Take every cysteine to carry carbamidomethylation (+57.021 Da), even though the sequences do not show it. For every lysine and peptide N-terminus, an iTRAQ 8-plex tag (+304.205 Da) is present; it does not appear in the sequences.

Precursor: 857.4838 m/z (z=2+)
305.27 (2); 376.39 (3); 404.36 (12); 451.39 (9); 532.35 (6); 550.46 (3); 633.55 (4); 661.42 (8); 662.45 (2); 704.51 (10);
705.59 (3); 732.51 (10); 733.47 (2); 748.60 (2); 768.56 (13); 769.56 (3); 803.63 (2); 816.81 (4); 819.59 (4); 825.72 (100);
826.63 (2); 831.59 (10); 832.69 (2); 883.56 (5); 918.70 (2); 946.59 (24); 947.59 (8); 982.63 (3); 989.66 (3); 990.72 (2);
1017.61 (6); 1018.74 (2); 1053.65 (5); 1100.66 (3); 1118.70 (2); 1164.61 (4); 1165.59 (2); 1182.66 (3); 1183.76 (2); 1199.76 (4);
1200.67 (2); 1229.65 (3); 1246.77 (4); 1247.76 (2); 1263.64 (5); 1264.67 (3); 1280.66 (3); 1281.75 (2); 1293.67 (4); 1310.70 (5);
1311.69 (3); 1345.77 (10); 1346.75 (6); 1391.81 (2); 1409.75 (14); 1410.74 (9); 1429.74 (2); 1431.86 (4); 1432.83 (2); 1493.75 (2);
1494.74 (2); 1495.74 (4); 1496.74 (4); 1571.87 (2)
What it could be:
#1 VQEAVDAM[Oxidation]VK | very high
Mods: oxidation on M8
Theoretical neutral mass: 1712.9592 Da
Cleavages seen: 9 of 9
Neutral mass: 1712.953 Da
Order not shown by the fragments: none
Matched peaks:
a1	376.39
b1	404.36
y1	451.39
y2	550.46
a3	633.55
b3	661.42
b3 isotope	662.45
a4	704.51
b4	732.51
b4 isotope	733.47
y4	768.56
y4 isotope	769.56
b5	831.59
b5 isotope	832.69
y5	883.56
b6	946.59
b6 isotope	947.59
y6	982.63
a7	989.66
b7	1017.61
b7 isotope	1018.74
y7	1053.65
b8	1164.61
y8	1182.66
y8 isotope	1183.76
b9-NH3	1246.77
b9-NH3 isotope	1247.76
b9	1263.64
b9 isotope	1264.67
y9-NH3	1293.67
y9	1310.70
y9 isotope	1311.69

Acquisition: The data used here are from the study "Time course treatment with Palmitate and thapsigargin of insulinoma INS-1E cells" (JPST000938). Derived from Rattus rattus. Digestion was done with trypsin. Instrument used: LTQ Orbitrap Velos. Fragmentation used: CID. Expect fragment mass errors of up to 0.5 m/z.